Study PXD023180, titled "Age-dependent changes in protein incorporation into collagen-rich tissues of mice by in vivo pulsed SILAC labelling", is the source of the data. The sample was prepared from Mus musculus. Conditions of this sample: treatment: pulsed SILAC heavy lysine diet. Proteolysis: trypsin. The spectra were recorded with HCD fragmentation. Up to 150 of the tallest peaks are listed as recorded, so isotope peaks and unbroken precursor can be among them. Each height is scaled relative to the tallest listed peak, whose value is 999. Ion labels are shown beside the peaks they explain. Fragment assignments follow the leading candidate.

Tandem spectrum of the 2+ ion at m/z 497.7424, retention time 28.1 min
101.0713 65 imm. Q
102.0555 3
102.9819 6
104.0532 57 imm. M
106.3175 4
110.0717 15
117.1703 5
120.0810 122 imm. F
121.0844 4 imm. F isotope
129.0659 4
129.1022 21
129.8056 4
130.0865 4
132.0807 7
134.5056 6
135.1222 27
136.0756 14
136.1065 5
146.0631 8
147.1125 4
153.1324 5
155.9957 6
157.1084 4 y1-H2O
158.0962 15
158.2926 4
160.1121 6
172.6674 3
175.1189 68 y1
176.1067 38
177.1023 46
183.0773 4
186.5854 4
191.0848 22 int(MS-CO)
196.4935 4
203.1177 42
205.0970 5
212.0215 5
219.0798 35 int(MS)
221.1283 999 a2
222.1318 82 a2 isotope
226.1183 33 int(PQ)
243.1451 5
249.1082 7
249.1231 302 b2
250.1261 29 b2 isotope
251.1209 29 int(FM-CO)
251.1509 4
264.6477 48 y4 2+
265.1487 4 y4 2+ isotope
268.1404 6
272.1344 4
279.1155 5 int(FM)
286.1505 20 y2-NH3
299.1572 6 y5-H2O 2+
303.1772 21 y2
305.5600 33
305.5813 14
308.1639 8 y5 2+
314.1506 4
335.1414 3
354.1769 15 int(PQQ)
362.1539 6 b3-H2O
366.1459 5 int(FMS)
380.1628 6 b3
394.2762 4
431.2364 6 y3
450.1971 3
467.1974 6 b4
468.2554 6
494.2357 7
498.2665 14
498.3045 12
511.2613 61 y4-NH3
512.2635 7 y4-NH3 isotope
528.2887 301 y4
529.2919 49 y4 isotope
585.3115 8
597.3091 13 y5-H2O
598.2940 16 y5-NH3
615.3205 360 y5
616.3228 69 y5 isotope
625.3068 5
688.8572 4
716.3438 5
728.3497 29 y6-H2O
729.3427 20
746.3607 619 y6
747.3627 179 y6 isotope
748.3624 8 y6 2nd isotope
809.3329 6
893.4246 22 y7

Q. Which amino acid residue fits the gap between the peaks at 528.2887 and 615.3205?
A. The gap comes to 87.0318. The residue that fits is serine (S), residue mass 87.0320.

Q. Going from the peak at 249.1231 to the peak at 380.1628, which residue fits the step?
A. For a gap of 131.0397, the match is methionine (M), with residue mass 131.0405.

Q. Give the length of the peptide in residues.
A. The peptide has 8 residues.

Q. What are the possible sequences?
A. TFMSPQQR, 0.99